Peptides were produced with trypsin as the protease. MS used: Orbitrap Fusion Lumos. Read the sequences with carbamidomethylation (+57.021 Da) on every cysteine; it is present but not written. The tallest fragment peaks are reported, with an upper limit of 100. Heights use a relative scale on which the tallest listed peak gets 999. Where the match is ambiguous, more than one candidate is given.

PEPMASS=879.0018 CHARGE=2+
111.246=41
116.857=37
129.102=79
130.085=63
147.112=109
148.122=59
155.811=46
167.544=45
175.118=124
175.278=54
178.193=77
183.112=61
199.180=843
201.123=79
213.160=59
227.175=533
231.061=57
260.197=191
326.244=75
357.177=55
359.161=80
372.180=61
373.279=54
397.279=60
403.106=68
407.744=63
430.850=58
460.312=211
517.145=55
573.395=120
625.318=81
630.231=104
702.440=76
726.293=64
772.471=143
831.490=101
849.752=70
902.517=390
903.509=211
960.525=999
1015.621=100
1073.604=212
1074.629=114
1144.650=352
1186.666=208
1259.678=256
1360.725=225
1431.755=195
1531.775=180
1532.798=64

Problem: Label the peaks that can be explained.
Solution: 175.118: y1+ | 772.471: y7+ | 903.509: y8+ | 960.525: y9+ | 1073.604: y10+ | 1144.650: y11+ | 1259.678: y12+ | 1360.725: y13+ | 1431.755: y14+ | 227.175: b2+ | 326.244: b3+ | 397.279: b4+ | 199.180: a2+ | 183.112: int LS-H2O | 201.123: int LS | 213.160: int LV | 357.177: int DAIG

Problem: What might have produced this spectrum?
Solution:
* ILVATDAIGMGLNLSIR (0.99)

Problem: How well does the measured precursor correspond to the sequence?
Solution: Compared with the calculated m/z (879.0031), the error amounts to -1.5 ppm.

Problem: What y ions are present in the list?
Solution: y1, y7, y8, y9, y10, y11, y12, y13 and y14.